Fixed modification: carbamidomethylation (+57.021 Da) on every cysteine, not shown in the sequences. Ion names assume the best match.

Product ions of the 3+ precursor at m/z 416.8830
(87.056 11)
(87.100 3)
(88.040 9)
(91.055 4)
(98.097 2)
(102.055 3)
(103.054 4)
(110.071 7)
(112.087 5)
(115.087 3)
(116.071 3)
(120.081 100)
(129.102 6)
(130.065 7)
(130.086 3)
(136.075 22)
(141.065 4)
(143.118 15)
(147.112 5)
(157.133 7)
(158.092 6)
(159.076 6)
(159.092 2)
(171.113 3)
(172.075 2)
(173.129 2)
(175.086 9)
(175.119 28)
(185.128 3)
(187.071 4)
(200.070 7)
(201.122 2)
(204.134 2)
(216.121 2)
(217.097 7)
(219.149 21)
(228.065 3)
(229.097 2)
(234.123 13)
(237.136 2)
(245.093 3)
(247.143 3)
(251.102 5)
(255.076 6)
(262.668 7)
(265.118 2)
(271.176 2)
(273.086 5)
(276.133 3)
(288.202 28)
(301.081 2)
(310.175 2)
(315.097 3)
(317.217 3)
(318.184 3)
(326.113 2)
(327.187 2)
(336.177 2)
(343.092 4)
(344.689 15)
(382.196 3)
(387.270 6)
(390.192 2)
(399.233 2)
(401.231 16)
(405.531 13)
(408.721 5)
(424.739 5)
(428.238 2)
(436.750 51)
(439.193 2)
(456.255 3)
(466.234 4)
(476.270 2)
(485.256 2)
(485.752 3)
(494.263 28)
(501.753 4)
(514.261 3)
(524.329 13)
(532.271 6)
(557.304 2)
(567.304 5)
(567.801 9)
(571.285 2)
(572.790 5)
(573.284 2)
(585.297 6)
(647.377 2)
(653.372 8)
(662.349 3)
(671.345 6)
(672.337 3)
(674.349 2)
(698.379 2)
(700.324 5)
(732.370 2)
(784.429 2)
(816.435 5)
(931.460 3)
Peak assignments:
m/z 175.119: y1 +R
m/z 288.202: y2 +L
m/z 532.271: y4 +DE
m/z 344.689: y5 2+ +R
m/z 401.231: y6 2+ +I
m/z 436.750: y7 2+ +A
m/z 494.263: y8 2+ +D
m/z 567.801: y9 2+ +F
m/z 158.092: y1-NH3
m/z 271.176: y2-NH3
m/z 399.233: y3-H2O
m/z 514.261: y4-H2O
m/z 671.345: y5-NH3
m/z 336.177: y5-NH3 2+
m/z 784.429: y6-NH3
m/z 428.238: y7-NH3 2+
m/z 485.256: y8-H2O 2+
m/z 485.752: y8-NH3 2+
m/z 245.093: b2-NH3
m/z 87.056: a1
m/z 234.123: a2
m/z 157.133: internal-AI-CO
m/z 159.076: internal-DA-CO
m/z 185.128: internal-AI
m/z 187.071: internal-DA
m/z 456.255: internal-DAIR
m/z 88.040: immonium D
m/z 102.055: immonium E
m/z 112.087: immonium R-NH3
m/z 120.081: immonium F
Call: NFDAIRDELR
Match confidence: 0.99
Modifications: none
Formula: C53H85N17O18
Calculated mass: 1247.6258 Da
Explained intensity: 54%
Bond coverage: 8 of 9
From protein: Phospho-2-dehydro-3-deoxyheptonate aldolase (AroA, B7FRJ9)

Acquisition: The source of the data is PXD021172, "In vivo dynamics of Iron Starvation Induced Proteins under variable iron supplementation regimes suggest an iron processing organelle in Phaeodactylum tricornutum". In terms of species, the sample is from Phaeodactylum tricornutum. Experimental condition: material: cells. Digestion of the proteins employed trypsin. Mass spectrometer: Q Exactive Plus.